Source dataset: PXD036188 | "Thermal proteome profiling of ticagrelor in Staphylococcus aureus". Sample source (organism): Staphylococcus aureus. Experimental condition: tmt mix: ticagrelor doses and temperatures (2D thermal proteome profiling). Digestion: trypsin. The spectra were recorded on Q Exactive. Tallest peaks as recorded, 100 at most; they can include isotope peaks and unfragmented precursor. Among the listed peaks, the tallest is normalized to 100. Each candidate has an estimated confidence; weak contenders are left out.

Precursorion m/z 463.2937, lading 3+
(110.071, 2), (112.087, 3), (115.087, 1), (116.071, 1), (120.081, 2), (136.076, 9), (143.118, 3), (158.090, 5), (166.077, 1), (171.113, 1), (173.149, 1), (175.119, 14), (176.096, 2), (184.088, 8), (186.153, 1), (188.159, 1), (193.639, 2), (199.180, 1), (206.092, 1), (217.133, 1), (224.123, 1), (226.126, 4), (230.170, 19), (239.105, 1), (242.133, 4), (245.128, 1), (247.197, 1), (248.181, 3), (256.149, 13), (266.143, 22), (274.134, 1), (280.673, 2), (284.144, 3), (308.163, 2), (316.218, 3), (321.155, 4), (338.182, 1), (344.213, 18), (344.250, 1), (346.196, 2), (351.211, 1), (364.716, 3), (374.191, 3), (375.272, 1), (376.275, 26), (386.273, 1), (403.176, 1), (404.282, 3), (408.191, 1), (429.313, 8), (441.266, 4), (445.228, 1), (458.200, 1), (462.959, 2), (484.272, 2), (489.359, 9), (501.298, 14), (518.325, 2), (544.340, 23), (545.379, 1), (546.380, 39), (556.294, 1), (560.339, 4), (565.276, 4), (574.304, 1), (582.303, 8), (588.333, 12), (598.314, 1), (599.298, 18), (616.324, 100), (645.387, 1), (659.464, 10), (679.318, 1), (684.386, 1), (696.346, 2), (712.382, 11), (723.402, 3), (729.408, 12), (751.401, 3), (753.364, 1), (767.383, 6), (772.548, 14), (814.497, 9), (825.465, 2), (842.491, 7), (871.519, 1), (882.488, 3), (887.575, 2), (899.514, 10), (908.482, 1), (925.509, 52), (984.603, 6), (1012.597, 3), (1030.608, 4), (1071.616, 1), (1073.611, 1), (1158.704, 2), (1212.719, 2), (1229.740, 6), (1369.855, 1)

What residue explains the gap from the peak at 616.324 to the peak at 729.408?
Taking the difference yields 113.084, in agreement with leucine or isoleucine (L/I), residue mass 113.084.

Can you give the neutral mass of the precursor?
1386.859 Da, found by subtracting 1.00728 from the m/z and multiplying the difference by 3.

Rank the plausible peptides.
  [+229.1629]-RDDLLGLK[+229.1629] - 99%

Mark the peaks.
616.324 -> b3, 546.380 -> y3, 376.275 -> y1, 230.170 -> tag ion, 599.298 -> b3-17, 501.298 -> b2, 772.548 -> y5, 588.333 -> a3, 729.408 -> b4, 712.382 -> b4-17, 899.514 -> b6, 659.464 -> y4, 814.497 -> a5, 489.359 -> y2, 842.491 -> b5, 984.603 -> a7, 143.118 -> int. LG-28, 1012.597 -> b7, 882.488 -> b6-17, 112.087 -> immonium R-17, 484.272 -> b2-17, 193.639 -> b1^2, 887.575 -> y6, 825.465 -> b5-17, 871.519 -> a6, 386.273 -> b1, 171.113 -> int. LG, 598.314 -> b3-18

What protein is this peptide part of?
DNA-directed RNA polymerase subunit beta' (rpoC, P60284), residues 1159 to 1166.

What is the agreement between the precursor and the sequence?
Error -0.6 ppm vs. calculated m/z 463.2940.